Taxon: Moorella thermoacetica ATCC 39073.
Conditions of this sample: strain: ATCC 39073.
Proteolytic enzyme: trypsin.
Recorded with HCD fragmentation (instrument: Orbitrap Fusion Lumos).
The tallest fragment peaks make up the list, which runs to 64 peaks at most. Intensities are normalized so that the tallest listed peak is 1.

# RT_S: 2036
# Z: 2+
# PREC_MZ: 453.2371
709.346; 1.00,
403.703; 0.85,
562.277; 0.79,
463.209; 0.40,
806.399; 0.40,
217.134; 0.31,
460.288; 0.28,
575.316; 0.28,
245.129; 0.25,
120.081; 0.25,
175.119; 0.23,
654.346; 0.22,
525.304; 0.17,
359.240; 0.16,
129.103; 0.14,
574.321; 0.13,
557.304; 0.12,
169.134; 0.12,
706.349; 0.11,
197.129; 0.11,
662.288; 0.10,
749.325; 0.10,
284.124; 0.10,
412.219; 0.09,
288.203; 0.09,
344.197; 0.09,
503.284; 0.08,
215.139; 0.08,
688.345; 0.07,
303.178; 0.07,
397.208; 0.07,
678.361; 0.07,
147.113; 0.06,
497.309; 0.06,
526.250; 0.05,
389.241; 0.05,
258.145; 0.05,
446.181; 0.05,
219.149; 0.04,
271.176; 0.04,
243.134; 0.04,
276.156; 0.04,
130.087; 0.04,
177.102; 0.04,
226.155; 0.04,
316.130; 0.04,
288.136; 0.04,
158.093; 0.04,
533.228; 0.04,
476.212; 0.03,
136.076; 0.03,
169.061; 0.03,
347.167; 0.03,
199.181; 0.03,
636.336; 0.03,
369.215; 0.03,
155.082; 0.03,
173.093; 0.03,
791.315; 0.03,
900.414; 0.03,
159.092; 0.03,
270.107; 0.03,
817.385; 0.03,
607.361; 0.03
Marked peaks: 175.119 y1 +R, 303.178 y3 +GA, 463.209 y4 +C[Carbamidomethyl], 562.277 y5 +V, 709.346 y6 +F, 806.399 y7 +P, 403.703 y7++, 197.129 b2 +VP, 344.197 b3 +F, 158.093 y1-NH3, 446.181 y4-NH3, 169.134 a2, 217.134 PF-CO internal, 245.129 PF internal, 120.081 imm(F)
Best candidate: VPFVC[Carbamidomethyl]GAR
Estimated confidence: 0.99
Mods: carbamidomethylation on C5
Elemental formula: C40H64N12O10S
Calculated monoisotopic mass: 904.4589 Da
Bond coverage: 6 of 7
Observed mass: 904.460 Da
Likely interfering peptide: KPGEIEMDTAIR, charge 3, m/z 453.90; its peaks: 226.155 b2, 288.203 y2, 359.240 y3, 412.219 b4, 460.288 y4, 525.304 b5, 575.316 y5, 654.346 b6, 900.414 b8